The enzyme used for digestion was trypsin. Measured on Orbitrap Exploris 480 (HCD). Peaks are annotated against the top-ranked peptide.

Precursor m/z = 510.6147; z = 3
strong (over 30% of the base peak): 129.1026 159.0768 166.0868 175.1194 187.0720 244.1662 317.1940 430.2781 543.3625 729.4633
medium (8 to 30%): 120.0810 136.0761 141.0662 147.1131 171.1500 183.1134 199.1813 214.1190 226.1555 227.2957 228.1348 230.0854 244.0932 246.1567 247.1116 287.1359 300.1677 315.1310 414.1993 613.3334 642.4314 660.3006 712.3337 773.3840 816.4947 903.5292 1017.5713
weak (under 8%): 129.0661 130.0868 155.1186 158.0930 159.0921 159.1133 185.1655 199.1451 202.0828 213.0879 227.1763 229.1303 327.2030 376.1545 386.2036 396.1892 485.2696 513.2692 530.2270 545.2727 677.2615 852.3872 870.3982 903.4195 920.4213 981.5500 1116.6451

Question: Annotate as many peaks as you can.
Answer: y1 +R 175.1194; y2 +A 246.1567; y3 +A 317.1940; y4 +I 430.2781; y5 +L 543.3625; y6 +V 642.4314; y7 +S 729.4633; y8 +S 816.4947; y9 +S 903.5292; y10 +N 1017.5713; y11 +V 1116.6451; b2 +GE 187.0720; b3 +G 244.0932; b4 +A 315.1310; b5 +V 414.1993; b6 +V 513.2692; y1-NH3 158.0930; y2-NH3 229.1303; y3-NH3 300.1677; b5-H2O 396.1892; b10-H2O 870.3982; a2 159.0768; a4 287.1359; a5 386.2036; a6 485.2696; int. GA 129.0661; int. VV-CO 171.1500; int. VV 199.1451; int. LI-CO 199.1813; int. NS 202.0828; int. VN 214.1190; int. LI 227.1763; int. GAV 228.1348; int. GAVV 327.2030

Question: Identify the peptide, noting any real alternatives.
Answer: GEGAVVNSSSVLIAAR - near certain, 99%